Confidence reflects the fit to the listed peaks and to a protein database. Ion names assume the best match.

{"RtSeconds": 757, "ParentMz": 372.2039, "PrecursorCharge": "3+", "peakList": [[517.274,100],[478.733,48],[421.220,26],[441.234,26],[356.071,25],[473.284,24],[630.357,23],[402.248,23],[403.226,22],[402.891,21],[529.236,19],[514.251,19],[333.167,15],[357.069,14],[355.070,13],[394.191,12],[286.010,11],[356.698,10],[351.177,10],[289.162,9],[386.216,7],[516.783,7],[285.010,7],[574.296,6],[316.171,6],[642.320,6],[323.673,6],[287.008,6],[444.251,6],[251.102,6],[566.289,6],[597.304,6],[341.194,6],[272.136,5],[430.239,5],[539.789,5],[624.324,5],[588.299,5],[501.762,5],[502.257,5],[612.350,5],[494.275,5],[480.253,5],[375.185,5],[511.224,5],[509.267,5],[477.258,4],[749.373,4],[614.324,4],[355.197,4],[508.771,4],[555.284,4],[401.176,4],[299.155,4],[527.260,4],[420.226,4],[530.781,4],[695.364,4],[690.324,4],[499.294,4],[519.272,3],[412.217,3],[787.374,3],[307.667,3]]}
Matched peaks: y2 +NR = 289.162; y3 +L = 402.248; y4 +A = 473.284; b3 +ERD = 401.176; b4 +Q = 529.236; b5 +L = 642.320; y2-NH3 = 272.136; b4-H2O = 511.224; a5 = 614.324
Candidate: ERDQLALNR
Reliability: very likely, 90%
Error: +0.7 ppm
Intensity explained: 15%
Bond coverage: 5 of 8
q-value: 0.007
Protein: FIST domain protein (MXAN_0734, Q1DEC3)
Residues: 37-45
Observed mass: 1113.590 Da

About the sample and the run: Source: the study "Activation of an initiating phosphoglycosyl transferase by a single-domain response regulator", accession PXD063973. Biological source: Myxococcus xanthus DK 1622. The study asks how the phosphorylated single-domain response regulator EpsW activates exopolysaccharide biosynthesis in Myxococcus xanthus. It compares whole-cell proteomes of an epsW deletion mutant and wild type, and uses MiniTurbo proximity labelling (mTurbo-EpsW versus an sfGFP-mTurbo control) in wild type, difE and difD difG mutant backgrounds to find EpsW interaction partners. Sample conditions: strain: DK1622 background; material: cells. Digestion protease: trypsin. Run on Orbitrap Exploris 480, fragmented with HCD.